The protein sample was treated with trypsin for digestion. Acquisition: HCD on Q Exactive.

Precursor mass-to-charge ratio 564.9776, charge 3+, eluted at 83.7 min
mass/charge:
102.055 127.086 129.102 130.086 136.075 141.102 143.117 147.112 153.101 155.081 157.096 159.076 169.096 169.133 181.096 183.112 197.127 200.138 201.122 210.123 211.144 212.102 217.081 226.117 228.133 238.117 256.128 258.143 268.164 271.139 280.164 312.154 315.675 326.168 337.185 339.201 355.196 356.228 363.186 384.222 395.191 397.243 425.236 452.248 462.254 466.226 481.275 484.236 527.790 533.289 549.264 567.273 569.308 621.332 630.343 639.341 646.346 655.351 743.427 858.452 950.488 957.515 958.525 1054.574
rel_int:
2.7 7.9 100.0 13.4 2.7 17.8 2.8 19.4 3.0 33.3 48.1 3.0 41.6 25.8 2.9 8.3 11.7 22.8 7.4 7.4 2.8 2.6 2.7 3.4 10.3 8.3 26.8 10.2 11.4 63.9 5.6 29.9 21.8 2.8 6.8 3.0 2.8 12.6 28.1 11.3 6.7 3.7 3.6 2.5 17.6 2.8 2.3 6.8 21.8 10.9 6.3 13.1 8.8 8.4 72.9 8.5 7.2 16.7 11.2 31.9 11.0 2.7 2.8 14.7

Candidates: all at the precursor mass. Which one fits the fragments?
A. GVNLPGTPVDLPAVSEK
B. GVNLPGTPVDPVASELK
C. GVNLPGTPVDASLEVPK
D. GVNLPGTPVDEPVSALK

A
How many b and y ions does each candidate match? 18 for A, 13 for B, 13 for C and 13 for D.

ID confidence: 99%
What each peak is:
y1: 147.112
y3: 363.186
y4: 462.254
y5: 533.289
y6: 630.343
y6++: 315.675
y7: 743.427
y8: 858.452
y9: 957.515
y10: 1054.574
y10++: 527.790
y13++: 655.351
b2: 157.096
b3: 271.139
b4: 384.222
b5: 481.275
b7: 639.341
b10: 950.488
y1-NH3: 130.086
y2-H2O: 258.143
y11-H2O++: 569.308
y13-H2O++: 646.346
b7-H2O: 621.332
a2: 129.102
a4: 356.228
internal PG-CO: 127.086
internal PA-CO: 141.102
internal PG: 155.081
internal GT: 159.076
internal PA: 169.096
internal PV-CO: 169.133
internal PV: 197.127
internal NL-CO: 200.138
internal LP: 211.144
internal SE: 217.081
internal NL: 228.133
internal PGT-H2O: 238.117
internal PGT: 256.128
internal LPG: 268.164
internal PVD: 312.154
internal DLP: 326.168
internal GTPV: 355.196
internal PVDL: 425.236
internal PGTPV: 452.248
internal PAVSE: 484.236
internal PGTPVD: 567.273
imm. E: 102.055
y9 13C: 958.525